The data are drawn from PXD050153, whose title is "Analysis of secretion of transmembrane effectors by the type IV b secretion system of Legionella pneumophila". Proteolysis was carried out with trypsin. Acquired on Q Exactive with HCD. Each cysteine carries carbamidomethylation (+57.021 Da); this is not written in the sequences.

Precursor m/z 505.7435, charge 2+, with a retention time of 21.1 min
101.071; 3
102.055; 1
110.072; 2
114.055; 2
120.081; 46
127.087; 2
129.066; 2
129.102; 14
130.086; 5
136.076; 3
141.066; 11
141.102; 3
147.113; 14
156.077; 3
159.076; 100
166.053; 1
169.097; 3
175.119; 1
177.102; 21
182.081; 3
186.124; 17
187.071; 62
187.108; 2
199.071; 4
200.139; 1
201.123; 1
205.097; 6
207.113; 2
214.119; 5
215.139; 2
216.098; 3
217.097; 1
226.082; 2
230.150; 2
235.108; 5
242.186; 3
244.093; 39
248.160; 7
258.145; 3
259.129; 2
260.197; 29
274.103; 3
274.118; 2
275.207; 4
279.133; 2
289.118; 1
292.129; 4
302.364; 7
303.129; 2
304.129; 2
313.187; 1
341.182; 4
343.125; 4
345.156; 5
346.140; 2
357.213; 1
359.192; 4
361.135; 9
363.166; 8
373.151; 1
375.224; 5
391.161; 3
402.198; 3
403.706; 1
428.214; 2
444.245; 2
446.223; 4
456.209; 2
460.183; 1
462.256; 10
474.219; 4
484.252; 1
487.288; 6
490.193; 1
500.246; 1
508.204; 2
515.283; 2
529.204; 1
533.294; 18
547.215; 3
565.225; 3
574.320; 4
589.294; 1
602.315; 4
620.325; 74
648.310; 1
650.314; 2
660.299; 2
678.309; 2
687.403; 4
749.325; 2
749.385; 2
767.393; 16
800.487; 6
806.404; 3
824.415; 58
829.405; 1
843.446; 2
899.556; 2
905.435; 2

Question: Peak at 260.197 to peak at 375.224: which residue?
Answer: With a residue mass of 115.027, aspartate (D) matches the gap of 115.027.

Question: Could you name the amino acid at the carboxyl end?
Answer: Lysine [K].

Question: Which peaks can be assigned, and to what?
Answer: y1 +K = 147.113, y2 +L = 260.197, y3 +D = 375.224, y4 +S = 462.256, y5 +A = 533.294, y6 +S = 620.325, y7 +F = 767.393, y8 +G = 824.415, b2 +DA = 187.071, b3 +G = 244.093, b4 +F = 391.161, y1-18 = 129.102, y1-17 = 130.086, y2-18 = 242.186, y3-18 = 357.213, y4-18 = 444.245, y5-18 = 515.283, y5-18^2 = 258.145, y6-18 = 602.315, y7-18 = 749.385, y8-18 = 806.404, y8-18^2 = 403.706, b3-18 = 226.082, b4-18 = 373.151, b5-18 = 460.183, a2 = 159.076, a3 = 216.098, a4 = 363.166, internal AG-28 = 101.071, internal AG = 129.066, internal GF-28 = 177.102, internal GF = 205.097, internal FS-28 = 207.113, internal FS-18 = 217.097, internal FS = 235.108, internal ASD = 274.103, internal GFS-18 = 274.118, internal GFS = 292.129, internal SASD = 361.135, imm. F = 120.081

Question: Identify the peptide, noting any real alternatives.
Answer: DAGFSASDLK (high)

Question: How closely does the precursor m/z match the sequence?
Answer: That is an error of +0.8 ppm, since the calculated m/z is 505.7431.

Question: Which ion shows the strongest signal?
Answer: m/z 159.076 represents a2, namely the first 2 residues (DA), charge 1+, minus CO.

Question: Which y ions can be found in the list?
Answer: y1, y2, y3, y4, y5, y6, y7 and y8.